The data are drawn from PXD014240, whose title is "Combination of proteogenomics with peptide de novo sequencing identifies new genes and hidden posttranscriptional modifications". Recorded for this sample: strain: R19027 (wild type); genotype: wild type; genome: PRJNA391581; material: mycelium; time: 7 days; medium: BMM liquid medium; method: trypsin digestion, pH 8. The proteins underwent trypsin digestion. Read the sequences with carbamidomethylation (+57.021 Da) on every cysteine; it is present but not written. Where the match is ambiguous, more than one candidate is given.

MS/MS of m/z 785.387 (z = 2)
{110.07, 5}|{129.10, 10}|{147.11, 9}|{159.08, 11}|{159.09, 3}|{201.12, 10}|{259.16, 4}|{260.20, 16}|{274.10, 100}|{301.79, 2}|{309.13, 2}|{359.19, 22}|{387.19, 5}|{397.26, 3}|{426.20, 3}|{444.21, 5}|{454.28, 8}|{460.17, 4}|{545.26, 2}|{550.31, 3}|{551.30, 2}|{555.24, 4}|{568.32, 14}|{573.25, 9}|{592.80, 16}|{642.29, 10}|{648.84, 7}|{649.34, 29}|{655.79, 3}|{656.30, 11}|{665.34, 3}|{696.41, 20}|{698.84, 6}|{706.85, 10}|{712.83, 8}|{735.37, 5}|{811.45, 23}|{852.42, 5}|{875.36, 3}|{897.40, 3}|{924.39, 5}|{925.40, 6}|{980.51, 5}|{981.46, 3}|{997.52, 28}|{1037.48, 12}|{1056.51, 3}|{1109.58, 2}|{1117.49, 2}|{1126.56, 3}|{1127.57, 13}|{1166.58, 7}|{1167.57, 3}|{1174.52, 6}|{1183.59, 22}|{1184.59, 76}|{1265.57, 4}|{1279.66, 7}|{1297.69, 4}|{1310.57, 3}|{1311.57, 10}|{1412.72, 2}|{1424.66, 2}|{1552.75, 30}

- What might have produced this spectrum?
  #1 TGDIGEWDKNGHLK | very strong

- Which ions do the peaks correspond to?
  147.11 y1; 260.20 y2; 397.26 y3; 454.28 y4; 568.32 y5; 696.41 y6; 811.45 y7; 997.52 y8; 1126.56 y9; 1183.59 y10; 648.84 y11²⁺; 159.08 b2; 274.10 b3; 387.19 b4; 444.21 b5; 573.25 b6; 1310.57 b12; 655.79 b12²⁺; 129.10 y1-H2O; 551.30 y5-NH3; 980.51 y8-NH3; 426.20 b5-H2O; 555.24 b6-H2O; 359.19 a4; 545.26 a6; 110.07 Imm-H; 159.09 Imm-W

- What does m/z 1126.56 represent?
  The annotation at m/z 1126.56 is y9, which stands for the last 9 residues (EWDKNGHLK), charge 1+.

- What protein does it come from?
  AMP-dependent synthetase/ligase domain-containing protein (SMACR_01764, A0A8S9A0U6), residues 546 to 559.

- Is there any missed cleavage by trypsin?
  Missed cleavage count: 1; located after K9.

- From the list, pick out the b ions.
  b2, b3, b4, b5, b6 and b12.